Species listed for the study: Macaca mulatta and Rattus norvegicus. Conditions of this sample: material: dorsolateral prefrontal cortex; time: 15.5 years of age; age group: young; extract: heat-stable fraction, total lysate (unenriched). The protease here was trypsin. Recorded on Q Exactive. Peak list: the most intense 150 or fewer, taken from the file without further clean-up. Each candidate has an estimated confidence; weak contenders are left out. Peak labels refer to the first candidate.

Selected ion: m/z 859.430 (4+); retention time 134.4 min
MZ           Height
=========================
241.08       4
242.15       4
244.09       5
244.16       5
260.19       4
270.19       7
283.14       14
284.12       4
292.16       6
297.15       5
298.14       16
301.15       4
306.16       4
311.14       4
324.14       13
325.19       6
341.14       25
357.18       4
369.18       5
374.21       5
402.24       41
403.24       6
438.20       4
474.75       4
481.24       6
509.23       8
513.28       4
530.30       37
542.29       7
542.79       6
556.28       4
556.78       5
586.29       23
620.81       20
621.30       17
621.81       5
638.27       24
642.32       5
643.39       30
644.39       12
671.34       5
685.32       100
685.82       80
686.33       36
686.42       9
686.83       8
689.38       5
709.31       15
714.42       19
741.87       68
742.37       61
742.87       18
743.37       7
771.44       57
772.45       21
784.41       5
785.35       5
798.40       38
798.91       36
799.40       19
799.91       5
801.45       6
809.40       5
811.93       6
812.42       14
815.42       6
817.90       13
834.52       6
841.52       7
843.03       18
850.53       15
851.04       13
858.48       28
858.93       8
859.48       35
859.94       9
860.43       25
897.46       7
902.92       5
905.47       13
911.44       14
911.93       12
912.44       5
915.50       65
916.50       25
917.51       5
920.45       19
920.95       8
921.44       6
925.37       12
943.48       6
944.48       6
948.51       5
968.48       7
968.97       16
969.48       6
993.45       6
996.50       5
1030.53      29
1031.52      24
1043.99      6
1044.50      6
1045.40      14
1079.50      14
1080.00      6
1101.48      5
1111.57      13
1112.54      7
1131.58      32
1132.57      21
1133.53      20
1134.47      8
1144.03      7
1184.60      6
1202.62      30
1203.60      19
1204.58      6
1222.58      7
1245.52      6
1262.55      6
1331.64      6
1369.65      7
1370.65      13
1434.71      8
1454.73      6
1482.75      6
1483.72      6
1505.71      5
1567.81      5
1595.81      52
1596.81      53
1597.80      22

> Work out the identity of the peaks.
402.24 → y4
530.30 → y5 +Q
643.39 → y6 +L
714.42 → y7 +A
771.44 → y8 +G
915.50 → y10 +GS
1030.53 → y11 +D
1131.58 → y12 +T
1202.62 → y13 +A
1331.64 → y14 +E
920.45 → y20²⁺
270.19 → b2 +RL
689.38 → b6
948.51 → b9 +TTG
474.75 → b9²⁺
1111.57 → b10 +Y
556.28 → b10²⁺
620.81 → b11²⁺ +E
1369.65 → b12 +E
685.32 → b12²⁺
1482.75 → b13 +L
741.87 → b13²⁺
1595.81 → b14 +L
798.40 → b14²⁺
911.44 → b16²⁺ +PE
968.48 → b18²⁺ +GG
513.28 → y5-NH3
1184.60 → y13-H2O
911.93 → y20-NH3²⁺
1222.58 → b11-H2O
1144.03 → b22-NH3²⁺
1454.73 → a13
1567.81 → a14
242.15 → internal LQ
244.09 → internal EGG
283.14 → internal GGPA
284.12 → internal PEG
298.14 → internal PAE
341.14 → internal PEGG
369.18 → internal PAEA
438.20 → internal PEGGP
509.23 → internal PEGGPA
403.24 → y4 iso1
556.78 → b10²⁺ iso1
621.30 → b11²⁺ iso1
621.81 → b11²⁺ iso2
644.39 → y6 iso1
685.82 → b12²⁺ iso1
686.33 → b12²⁺ iso2
686.83 → b12²⁺ iso3
742.37 → b13²⁺ iso1
742.87 → b13²⁺ iso2
743.37 → b13²⁺ iso3
772.45 → y8 iso1
798.91 → b14²⁺ iso1
799.40 → b14²⁺ iso2
799.91 → b14²⁺ iso3
912.44 → y20-NH3²⁺ iso1
916.50 → y10 iso1
917.51 → y10 iso2
920.95 → y20²⁺ iso1
921.44 → y20²⁺ iso2
968.97 → b18²⁺ iso1
1132.57 → y12 iso1
1596.81 → b14 iso1
1597.80 → b14 iso2

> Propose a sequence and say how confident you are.
RLPHNATTGYEELLPEGGPAEATDGSGALQGGLR
Match confidence: 0.99

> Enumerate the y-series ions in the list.
y4, y5, y6, y7, y8, y10, y11, y12, y13, y14 and y20.

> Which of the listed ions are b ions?
b2, b6, b9, b10, b11, b12, b13, b14, b16 and b18.